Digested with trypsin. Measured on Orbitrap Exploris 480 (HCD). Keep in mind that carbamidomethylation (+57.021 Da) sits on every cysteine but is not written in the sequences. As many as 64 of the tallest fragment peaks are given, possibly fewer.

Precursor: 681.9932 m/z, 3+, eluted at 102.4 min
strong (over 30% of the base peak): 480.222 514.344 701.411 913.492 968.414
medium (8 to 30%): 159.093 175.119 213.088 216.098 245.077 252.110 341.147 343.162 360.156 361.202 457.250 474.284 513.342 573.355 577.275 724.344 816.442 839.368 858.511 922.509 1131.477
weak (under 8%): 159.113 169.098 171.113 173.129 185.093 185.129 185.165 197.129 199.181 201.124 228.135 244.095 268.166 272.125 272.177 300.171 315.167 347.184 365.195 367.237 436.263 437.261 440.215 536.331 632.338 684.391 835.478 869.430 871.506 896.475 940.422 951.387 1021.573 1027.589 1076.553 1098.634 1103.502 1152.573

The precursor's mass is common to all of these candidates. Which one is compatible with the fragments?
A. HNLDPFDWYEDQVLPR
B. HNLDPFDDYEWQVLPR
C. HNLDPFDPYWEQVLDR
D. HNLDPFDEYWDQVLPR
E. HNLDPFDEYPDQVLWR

Answer: E
Matched ions (b and y): 8 for A, 8 for B, 7 for C, 13 for D and 17 for E.

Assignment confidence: 0.99
Peaks accounted for: 159.093 immonium W | 175.119 y1 | 185.093 int. DP-CO | 213.088 int. DP | 216.098 int. DQ-CO | 228.135 int. NL | 244.095 int. DQ | 245.077 int. DE | 252.110 b2 | 272.177 int. LW-CO | 300.171 int. LW | 341.147 int. PDQ | 343.162 int. NLD | 347.184 b3-H2O | 360.156 int. DPF | 361.202 y2 | 365.195 b3 | 440.215 int. NLDP | 457.250 y7^2 | 474.284 y3 | 480.222 b4 | 573.355 y4 | 577.275 b5 | 684.391 y5-NH3 | 701.411 y5 | 724.344 b6 | 816.442 y6 | 839.368 b7 | 913.492 y7 | 940.422 a8 | 951.387 b8-NH3 | 968.414 b8 | 1076.553 y8 | 1131.477 b9